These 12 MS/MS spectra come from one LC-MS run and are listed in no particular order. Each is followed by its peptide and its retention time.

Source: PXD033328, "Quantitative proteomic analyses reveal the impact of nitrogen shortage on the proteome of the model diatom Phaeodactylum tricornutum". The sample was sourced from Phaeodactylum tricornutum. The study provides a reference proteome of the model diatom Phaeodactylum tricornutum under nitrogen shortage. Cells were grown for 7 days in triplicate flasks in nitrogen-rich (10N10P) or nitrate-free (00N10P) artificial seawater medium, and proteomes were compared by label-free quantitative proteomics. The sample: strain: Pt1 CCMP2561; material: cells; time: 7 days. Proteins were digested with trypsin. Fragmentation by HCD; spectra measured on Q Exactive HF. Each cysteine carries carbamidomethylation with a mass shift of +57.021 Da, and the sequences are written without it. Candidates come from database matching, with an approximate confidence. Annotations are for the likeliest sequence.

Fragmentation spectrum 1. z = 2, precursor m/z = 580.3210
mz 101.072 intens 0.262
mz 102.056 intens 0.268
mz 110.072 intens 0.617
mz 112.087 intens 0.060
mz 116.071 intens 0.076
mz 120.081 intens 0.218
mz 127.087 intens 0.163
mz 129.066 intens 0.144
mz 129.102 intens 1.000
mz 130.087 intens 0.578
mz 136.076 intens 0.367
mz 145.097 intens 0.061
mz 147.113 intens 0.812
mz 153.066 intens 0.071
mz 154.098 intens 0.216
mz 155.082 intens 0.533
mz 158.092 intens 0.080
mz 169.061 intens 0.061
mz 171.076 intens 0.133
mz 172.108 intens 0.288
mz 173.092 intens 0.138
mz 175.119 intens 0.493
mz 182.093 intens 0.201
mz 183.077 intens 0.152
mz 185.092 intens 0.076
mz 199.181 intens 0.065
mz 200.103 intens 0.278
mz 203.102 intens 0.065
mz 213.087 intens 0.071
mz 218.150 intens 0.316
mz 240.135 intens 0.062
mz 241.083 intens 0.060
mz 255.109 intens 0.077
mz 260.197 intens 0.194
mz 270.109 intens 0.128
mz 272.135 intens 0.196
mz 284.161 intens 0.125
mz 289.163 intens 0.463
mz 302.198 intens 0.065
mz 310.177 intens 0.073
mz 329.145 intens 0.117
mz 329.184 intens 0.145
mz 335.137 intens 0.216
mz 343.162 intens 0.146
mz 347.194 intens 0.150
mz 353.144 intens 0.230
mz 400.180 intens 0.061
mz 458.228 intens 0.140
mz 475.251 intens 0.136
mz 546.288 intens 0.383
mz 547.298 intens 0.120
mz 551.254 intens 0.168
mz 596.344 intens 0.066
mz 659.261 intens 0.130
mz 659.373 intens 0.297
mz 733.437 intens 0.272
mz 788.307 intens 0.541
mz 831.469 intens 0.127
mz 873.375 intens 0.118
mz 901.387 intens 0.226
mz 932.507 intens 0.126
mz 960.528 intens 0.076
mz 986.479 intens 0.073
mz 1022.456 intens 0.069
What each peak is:
a1 101.072
E immonium 102.056
y1-H2O 129.102
y1-NH3 130.087
y1 147.113
a2 172.108
b2-H2O 182.093
b2-NH3 183.077
b2 200.103
y2 218.150
b3-NH3 270.109
internal AQE 329.145
y3-H2O 329.184
y3 347.194
internal AQEA 400.180
y4-NH3 458.228
y4 475.251
y5 546.288
b6-H2O 596.344
y6 659.373
y9 960.528
Possible peptides:
1) QASTLIAQEAK 99%
Retention time: 20.9 min

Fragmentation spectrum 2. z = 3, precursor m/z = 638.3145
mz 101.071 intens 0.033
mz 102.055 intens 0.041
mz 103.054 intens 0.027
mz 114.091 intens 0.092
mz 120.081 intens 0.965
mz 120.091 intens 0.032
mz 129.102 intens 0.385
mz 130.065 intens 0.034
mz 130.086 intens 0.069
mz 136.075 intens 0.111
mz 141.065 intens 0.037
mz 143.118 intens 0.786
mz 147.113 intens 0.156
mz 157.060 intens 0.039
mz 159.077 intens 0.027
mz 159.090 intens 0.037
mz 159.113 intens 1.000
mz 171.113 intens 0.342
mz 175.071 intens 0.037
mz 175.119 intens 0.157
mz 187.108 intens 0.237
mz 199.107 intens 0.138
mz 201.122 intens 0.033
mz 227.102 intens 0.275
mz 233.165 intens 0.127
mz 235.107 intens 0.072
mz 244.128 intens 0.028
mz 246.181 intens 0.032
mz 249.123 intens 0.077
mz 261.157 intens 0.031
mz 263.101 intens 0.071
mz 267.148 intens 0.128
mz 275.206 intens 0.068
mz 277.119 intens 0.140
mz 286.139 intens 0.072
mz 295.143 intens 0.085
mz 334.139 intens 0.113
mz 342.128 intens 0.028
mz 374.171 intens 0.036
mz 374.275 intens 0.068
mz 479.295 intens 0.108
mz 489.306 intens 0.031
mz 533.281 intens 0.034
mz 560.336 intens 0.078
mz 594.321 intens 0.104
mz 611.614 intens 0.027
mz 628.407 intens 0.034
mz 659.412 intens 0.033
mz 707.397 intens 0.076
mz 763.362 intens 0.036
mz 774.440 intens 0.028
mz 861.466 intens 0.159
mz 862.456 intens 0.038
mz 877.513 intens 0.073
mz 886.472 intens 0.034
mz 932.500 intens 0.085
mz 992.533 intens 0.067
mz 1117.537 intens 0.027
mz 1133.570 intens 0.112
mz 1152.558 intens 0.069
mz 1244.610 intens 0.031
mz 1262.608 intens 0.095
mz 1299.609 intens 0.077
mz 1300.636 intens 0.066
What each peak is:
E immonium 102.055
F immonium 120.081
y1-H2O 129.102
y1-NH3 130.086
a2 143.118
y1 147.113
b2 171.113
y2 246.181
internal VAD 286.139
internal ADF 334.139
y3 374.275
y4 489.306
y5 560.336
y6 659.412
y7 774.440
y8 861.466
y9 932.500
y11 1133.570
y12-H2O 1244.610
y12 1262.608
Possible peptides:
1) AVADFFESNASDVADKVK 99%
Retention time: 69.1 min

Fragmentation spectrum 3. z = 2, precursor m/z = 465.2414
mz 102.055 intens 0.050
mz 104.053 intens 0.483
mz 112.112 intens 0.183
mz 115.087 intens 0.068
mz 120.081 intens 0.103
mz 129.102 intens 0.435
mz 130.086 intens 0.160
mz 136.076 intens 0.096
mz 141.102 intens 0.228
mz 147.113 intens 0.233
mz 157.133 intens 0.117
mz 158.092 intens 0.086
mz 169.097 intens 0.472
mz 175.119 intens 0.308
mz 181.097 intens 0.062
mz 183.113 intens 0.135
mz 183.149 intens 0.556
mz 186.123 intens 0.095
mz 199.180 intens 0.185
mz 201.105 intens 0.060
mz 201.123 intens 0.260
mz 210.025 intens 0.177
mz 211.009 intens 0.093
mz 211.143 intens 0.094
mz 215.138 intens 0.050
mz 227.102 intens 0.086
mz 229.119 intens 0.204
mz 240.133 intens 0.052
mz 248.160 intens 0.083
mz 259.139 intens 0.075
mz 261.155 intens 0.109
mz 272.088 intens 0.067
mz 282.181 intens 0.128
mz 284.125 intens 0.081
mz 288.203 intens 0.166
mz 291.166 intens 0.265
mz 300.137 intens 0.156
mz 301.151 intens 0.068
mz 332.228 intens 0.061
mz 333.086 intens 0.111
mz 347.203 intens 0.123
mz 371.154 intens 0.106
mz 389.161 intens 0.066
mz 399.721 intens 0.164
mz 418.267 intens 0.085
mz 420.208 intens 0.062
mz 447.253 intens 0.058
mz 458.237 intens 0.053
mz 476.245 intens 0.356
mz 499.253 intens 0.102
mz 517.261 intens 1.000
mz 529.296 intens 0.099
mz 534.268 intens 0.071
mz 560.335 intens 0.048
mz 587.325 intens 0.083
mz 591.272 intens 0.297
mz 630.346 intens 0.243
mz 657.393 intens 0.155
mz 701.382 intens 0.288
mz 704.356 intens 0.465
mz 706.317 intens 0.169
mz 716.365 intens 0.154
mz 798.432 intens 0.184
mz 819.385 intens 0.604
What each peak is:
E immonium 102.055
M immonium 104.053
y1-H2O 129.102
y1-NH3 130.086
y1 147.113
a2 201.105
internal PAL 282.181
internal PEG 284.125
y3 291.166
b3 300.137
internal PEGS 371.154
y8++ 399.721
y4 420.208
y5-H2O 499.253
y5 517.261
y6 630.346
y7 701.382
y8 798.432
Possible peptides:
1) MPALPEGSK 99%
Retention time: 24.6 min

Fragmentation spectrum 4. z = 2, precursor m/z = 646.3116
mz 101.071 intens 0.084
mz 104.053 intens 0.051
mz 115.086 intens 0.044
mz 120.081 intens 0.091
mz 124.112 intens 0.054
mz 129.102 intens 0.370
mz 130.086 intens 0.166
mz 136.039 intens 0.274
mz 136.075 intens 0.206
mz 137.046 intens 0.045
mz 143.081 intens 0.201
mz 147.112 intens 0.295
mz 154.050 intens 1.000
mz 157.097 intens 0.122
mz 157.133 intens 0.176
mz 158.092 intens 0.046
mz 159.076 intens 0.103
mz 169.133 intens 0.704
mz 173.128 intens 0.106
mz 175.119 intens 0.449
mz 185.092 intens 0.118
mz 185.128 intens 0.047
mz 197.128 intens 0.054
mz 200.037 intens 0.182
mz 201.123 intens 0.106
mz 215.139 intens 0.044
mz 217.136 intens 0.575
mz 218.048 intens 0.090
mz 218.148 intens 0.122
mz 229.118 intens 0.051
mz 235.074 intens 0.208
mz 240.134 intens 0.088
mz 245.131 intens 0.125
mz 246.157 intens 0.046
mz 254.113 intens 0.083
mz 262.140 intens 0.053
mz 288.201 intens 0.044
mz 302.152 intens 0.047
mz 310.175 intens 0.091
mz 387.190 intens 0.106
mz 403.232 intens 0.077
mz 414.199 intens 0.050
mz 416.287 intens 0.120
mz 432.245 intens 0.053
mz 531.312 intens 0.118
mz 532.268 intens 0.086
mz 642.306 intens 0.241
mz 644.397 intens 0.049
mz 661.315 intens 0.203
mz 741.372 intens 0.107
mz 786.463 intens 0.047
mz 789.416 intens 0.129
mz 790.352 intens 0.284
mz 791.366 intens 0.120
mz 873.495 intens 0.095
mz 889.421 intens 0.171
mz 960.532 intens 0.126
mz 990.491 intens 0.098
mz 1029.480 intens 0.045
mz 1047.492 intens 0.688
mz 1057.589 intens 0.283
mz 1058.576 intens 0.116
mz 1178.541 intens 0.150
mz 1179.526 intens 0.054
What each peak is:
M immonium 104.053
y1-NH3 158.092
y1 175.119
a2 217.136
b2 245.131
b3 302.152
y3 403.232
y4 532.268
y5 661.315
y6 790.352
y7 889.421
y8 990.491
y9-H2O 1029.480
y9 1047.492
y10 1178.541
Possible peptides:
1) IMGTVEEEVER 99%
Retention time: 33.8 min

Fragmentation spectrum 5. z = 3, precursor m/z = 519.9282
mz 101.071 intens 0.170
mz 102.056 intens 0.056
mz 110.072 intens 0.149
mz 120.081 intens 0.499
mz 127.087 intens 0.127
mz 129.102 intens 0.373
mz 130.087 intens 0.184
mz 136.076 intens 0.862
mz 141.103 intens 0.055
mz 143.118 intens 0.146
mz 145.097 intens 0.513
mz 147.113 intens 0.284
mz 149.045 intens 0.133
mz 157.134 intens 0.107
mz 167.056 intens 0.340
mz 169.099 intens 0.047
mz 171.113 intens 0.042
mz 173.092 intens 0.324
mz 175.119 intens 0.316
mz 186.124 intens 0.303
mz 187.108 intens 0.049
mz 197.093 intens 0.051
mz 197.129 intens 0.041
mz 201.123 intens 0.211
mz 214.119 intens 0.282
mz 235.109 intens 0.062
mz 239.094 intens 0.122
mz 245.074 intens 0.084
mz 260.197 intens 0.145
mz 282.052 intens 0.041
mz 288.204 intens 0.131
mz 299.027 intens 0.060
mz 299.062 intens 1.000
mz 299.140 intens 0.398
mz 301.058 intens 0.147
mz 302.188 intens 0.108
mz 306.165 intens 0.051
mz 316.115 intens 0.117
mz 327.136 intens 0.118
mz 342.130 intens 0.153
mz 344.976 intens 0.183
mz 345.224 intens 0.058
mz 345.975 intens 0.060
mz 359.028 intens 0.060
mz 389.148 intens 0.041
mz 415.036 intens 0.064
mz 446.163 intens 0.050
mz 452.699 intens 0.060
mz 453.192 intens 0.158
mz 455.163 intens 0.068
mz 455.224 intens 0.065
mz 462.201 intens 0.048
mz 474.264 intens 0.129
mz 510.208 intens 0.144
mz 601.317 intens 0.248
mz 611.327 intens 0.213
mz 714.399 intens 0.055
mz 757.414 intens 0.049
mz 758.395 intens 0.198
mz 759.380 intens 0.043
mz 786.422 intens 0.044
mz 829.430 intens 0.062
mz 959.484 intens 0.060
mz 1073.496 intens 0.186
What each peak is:
E immonium 102.056
H immonium 110.072
F immonium 120.081
a2 145.097
b2 173.092
y1 175.119
y5++ 306.165
internal DEA 316.115
y3 345.224
y4 474.264
y5 611.327
y6 758.395
y7 829.430
y9 1073.496
Possible peptides:
1) TAVNVDEAFHEVAR 99%
Retention time: 51.9 min

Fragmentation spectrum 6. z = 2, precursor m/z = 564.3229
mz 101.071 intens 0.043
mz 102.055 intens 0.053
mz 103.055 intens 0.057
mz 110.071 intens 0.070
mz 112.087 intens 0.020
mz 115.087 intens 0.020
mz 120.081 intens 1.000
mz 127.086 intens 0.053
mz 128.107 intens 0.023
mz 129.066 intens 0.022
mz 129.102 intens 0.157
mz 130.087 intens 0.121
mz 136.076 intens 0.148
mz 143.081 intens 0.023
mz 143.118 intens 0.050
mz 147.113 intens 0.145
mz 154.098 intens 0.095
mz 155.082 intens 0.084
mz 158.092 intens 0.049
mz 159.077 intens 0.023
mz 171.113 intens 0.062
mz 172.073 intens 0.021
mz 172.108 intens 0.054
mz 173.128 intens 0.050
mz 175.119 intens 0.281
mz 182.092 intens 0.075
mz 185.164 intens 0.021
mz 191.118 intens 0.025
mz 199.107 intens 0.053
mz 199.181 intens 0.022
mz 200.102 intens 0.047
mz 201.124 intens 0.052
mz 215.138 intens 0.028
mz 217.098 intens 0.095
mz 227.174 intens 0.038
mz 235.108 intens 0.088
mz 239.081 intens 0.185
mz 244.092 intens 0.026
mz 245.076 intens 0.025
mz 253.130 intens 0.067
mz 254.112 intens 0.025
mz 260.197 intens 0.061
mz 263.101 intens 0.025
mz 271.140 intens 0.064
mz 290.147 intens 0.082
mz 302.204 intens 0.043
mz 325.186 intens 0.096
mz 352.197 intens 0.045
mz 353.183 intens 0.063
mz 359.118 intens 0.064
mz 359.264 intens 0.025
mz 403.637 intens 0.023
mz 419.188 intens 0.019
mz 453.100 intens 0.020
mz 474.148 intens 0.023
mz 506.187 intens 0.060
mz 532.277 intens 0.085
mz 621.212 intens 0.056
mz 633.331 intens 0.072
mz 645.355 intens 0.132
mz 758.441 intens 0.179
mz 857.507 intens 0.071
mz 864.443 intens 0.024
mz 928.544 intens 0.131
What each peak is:
a1 101.071
E immonium 102.055
R-NH3 immonium 112.087
y1-NH3 158.092
a2 172.108
y1 175.119
b2-H2O 182.092
b2 200.102
b3-H2O 253.130
b3-NH3 254.112
b3 271.140
y2 290.147
b4-H2O 352.197
b4-NH3 353.183
y3 419.188
y4 532.277
y5 645.355
y6 758.441
y7 857.507
y8 928.544
Possible peptides:
1) QAAVLILEDR 99%
Retention time: 54.4 min

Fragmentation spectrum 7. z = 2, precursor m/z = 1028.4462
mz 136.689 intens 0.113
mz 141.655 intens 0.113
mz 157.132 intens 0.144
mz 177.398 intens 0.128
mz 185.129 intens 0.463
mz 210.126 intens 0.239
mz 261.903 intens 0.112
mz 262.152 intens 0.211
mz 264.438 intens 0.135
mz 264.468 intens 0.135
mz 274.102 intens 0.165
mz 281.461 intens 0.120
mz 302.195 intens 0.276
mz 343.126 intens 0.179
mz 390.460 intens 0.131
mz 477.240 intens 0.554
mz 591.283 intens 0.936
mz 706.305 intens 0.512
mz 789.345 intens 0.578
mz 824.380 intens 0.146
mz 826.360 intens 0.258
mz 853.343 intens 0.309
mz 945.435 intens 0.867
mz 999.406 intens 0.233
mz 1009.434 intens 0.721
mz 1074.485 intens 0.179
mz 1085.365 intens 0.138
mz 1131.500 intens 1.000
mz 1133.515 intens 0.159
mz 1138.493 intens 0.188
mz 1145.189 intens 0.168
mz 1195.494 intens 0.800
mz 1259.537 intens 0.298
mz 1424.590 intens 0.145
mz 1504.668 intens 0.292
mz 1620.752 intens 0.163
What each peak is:
a2 157.132
b2 185.129
y2 262.152
internal SEG 274.102
y4 477.240
y5 591.283
y6 706.305
y7-CH4SO 789.345
y7 853.343
y9-CH4SO 945.435
y9 1009.434
y11-CH4SO 1131.500
y10 1138.493
y11 1195.494
y13 1424.590
Possible peptides:
1) LASSEGSTQGEGVM[Oxidation]DNSQSR 99%
Retention time: 13.5 min

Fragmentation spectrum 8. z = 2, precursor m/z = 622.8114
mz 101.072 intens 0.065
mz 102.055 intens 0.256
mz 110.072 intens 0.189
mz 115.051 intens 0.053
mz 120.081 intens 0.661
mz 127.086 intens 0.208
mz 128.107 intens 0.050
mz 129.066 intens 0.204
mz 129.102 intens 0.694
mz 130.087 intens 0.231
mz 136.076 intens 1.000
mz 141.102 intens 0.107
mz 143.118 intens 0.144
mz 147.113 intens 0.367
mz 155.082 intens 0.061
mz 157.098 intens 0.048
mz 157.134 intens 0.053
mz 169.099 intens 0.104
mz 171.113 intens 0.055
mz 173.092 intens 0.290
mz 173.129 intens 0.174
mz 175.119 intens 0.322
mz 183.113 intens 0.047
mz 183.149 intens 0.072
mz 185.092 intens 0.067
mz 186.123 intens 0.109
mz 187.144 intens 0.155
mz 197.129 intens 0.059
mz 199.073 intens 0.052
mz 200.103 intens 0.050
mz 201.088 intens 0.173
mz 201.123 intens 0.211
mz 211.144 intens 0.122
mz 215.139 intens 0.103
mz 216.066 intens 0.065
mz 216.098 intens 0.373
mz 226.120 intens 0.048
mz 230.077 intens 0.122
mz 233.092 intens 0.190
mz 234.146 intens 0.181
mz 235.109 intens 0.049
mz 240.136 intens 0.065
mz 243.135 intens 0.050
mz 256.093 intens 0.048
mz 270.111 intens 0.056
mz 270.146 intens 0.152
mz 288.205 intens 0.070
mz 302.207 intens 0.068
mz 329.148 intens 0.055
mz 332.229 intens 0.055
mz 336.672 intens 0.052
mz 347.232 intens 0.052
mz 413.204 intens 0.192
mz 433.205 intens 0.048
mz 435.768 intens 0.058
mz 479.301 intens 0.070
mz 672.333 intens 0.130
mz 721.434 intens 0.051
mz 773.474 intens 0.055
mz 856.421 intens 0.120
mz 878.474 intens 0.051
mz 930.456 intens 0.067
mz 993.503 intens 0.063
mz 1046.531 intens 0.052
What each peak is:
F immonium 120.081
y1-H2O 129.102
y1-NH3 130.087
Y immonium 136.076
y1 147.113
b2-NH3 199.073
b2 216.098
y2 234.146
internal NVD 329.148
y3 347.232
y8 930.456
Possible peptides:
1) TNVDSAYFLSK 99%
Retention time: 47.3 min

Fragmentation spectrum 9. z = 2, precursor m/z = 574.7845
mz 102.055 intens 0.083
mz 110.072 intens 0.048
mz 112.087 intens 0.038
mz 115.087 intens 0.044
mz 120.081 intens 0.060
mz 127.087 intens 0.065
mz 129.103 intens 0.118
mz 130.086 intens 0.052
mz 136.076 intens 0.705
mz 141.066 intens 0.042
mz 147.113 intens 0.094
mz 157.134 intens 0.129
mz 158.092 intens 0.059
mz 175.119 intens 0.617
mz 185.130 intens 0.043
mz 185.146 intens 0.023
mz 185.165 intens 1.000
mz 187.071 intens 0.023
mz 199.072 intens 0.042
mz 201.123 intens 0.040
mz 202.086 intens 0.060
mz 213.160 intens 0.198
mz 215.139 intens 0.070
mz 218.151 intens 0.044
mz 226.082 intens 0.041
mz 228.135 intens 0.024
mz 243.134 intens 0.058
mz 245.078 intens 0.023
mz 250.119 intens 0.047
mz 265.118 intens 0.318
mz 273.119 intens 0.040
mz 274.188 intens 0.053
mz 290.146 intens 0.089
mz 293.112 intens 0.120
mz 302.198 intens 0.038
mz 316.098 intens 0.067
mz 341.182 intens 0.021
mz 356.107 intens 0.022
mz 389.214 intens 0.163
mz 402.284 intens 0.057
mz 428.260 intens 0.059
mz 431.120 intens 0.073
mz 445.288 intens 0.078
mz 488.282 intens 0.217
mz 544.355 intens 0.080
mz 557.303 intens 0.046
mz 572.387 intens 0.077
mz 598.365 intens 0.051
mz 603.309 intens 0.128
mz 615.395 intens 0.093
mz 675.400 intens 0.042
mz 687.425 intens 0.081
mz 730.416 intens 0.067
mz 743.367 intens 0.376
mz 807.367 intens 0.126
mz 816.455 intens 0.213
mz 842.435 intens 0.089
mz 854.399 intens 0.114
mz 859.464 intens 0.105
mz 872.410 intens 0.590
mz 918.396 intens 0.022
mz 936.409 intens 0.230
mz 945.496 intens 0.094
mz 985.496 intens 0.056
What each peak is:
E immonium 102.055
R-NH3 immonium 112.087
y1-NH3 158.092
y1 175.119
a2 185.165
b2 213.160
y2-NH3 273.119
y2 290.146
y3 389.214
y4 488.282
y5 603.309
y7-CH4SO 743.367
y7 807.367
y8-CH4SO 872.410
y8-H2O 918.396
y8 936.409
y9-CH4SO 985.496
Possible peptides:
1) VIEGM[Oxidation]DVVDR 99%
Retention time: 20.0 min

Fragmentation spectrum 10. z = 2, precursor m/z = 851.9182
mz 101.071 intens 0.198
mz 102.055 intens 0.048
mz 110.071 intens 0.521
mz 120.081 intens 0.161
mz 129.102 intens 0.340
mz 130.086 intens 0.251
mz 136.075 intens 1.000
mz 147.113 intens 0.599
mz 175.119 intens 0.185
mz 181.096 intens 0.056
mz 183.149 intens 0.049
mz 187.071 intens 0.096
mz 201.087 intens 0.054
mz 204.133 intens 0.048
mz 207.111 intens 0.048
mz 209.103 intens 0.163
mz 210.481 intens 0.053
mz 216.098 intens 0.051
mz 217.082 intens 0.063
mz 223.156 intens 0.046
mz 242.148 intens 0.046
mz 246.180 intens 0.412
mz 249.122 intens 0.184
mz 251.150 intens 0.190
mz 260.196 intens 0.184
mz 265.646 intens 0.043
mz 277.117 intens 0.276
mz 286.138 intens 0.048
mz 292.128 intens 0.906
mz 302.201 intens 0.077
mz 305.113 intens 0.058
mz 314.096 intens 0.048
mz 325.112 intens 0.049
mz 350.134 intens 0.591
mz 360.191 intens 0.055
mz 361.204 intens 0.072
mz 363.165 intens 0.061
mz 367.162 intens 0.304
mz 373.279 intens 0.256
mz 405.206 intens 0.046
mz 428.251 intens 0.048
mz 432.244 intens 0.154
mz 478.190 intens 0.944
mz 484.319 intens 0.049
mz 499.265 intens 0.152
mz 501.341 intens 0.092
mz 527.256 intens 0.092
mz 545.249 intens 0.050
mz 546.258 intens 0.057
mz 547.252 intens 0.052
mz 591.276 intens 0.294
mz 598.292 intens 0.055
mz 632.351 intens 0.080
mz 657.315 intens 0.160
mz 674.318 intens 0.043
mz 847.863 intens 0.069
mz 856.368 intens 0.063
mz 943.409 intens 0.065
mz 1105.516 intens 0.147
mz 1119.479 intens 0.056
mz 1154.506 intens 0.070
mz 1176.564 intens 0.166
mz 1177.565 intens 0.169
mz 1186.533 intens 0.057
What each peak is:
Q immonium 101.071
E immonium 102.055
H immonium 110.071
F immonium 120.081
y1-H2O 129.102
y1-NH3 130.086
y1 147.113
y2 246.180
a2 249.122
b2 277.117
internal VAD 286.138
y3 361.204
y4 432.244
a4 499.265
b4 527.256
b5 598.292
y6 632.351
y12++ 657.315
b7 856.368
b8 943.409
y10 1105.516
b10-H2O 1154.506
y11 1176.564
y11 13C 1177.565
Possible peptides:
1) FEIHAEESQTVADVK 99%
Retention time: 36.3 min

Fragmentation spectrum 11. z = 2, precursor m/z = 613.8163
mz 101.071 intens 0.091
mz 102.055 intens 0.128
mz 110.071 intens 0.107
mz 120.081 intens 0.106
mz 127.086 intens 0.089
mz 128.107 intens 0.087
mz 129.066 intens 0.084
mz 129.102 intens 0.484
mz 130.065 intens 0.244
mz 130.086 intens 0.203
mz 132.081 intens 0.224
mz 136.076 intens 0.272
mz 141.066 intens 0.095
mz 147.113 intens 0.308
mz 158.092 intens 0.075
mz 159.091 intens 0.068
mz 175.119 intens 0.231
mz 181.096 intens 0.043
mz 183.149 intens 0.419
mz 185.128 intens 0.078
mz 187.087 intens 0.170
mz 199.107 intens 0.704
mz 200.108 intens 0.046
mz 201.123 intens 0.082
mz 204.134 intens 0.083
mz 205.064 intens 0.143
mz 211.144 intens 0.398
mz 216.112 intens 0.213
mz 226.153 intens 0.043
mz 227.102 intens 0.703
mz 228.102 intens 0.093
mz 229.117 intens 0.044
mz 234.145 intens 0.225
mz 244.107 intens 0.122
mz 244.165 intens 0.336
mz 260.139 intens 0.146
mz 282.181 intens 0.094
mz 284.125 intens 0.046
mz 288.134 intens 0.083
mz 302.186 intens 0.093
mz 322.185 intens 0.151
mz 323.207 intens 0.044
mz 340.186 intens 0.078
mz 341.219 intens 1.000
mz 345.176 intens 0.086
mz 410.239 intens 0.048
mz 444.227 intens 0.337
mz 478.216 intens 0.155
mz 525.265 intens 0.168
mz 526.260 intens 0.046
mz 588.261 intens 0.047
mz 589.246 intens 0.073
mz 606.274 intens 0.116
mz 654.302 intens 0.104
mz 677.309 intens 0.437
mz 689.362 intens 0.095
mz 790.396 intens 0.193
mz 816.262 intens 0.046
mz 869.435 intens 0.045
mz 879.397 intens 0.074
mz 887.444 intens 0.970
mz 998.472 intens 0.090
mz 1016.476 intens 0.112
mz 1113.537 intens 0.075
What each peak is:
Q immonium 101.071
E immonium 102.055
y1-H2O 129.102
y1-NH3 130.086
y1 147.113
a2 183.149
b2 211.144
y2 234.145
internal PLA 282.181
b3 340.186
y3-H2O 345.176
internal PLAQ 410.239
y8++ 444.227
y4 478.216
internal PLAQD 525.265
y5-H2O 588.261
y5-NH3 589.246
y5 606.274
y6 677.309
y7 790.396
y8-H2O 869.435
y8 887.444
y9-H2O 998.472
y9 1016.476
y10 1113.537
Possible peptides:
1) IPEPLAQDESK 99%
Retention time: 27.9 min

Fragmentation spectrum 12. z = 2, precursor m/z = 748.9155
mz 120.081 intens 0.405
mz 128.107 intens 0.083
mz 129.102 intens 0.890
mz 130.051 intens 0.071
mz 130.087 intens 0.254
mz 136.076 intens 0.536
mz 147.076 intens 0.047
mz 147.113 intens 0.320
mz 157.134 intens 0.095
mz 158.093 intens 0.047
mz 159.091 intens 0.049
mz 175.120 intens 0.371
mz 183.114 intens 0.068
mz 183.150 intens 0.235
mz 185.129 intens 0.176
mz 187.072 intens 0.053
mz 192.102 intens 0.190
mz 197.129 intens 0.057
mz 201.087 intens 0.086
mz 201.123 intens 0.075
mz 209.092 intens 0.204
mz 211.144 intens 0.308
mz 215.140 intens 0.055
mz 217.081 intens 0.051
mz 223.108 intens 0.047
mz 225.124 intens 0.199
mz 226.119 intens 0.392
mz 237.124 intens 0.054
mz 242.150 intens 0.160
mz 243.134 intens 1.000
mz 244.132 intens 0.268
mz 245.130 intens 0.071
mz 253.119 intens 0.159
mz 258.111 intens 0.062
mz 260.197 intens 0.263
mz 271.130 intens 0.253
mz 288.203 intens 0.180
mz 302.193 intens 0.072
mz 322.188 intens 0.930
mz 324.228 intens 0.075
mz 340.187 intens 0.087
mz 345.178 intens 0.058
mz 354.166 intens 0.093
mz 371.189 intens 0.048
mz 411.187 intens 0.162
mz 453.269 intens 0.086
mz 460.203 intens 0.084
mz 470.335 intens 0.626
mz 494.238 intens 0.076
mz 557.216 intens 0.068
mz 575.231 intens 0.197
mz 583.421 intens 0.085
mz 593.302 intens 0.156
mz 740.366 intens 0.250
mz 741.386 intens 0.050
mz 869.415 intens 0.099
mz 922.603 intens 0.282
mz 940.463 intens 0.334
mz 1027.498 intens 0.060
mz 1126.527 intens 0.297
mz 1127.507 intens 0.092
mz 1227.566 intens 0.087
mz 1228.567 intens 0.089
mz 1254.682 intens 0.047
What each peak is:
y1-H2O 129.102
y1-NH3 130.087
y1 147.113
b2-H2O 226.119
b2 244.132
y2 260.197
internal LPL 324.228
internal PLE 340.187
b3 345.178
internal PLEL 453.269
b4 460.203
y4 470.335
b5-H2O 557.216
b5 575.231
y5 583.421
y8 922.603
b9 1027.498
Possible peptides:
1) DKTDDPLELPLLK 99%
Retention time: 84.9 min